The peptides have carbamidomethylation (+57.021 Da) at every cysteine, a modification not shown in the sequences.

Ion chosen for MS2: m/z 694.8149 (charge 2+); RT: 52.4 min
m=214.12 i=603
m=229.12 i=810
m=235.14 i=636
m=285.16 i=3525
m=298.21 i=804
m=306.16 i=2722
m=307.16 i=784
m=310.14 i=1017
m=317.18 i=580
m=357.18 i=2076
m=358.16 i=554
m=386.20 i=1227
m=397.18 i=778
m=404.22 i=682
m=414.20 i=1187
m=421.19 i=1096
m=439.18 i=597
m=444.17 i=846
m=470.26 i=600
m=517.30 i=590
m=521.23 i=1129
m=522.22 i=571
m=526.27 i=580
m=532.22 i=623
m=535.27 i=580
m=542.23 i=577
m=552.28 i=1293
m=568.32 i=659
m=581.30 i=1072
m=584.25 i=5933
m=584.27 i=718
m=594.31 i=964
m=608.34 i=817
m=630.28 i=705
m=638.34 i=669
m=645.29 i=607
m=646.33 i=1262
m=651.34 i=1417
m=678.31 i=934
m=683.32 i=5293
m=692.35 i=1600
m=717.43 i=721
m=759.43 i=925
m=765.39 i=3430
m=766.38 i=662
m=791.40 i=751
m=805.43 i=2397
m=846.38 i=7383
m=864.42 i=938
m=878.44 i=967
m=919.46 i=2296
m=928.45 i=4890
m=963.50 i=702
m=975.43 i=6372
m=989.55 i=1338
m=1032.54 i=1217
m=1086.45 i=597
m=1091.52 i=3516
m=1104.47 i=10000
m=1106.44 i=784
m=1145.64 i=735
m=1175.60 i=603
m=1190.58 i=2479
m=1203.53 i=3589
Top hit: NAVEEYVYDMR (almost certain)
Elemental formula: C60H89N15O21S; Calculated monoisotopic mass: 1387.6078 Da; Share of listed intensity explained: 47%; Measured neutral mass: 1387.615 Da
Annotation: 1104.47 = y8, 846.38 = y6, 975.43 = y7, 584.25 = y4, 683.32 = y5, 1203.53 = y9, 285.16 = b3, 306.16 = y2, 386.20 = a4, 414.20 = b4, 521.23 = internal VEEY, 421.19 = y3, 397.18 = b4-NH3, 1086.45 = y8-H2O

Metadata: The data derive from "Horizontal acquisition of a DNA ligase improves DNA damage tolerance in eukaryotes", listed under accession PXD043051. The specimen is from Adineta vaga. Recorded for this sample: material: whole animal soluble protein extract. The proteins were cleaved with trypsin. The instrument used was timsTOF Pro.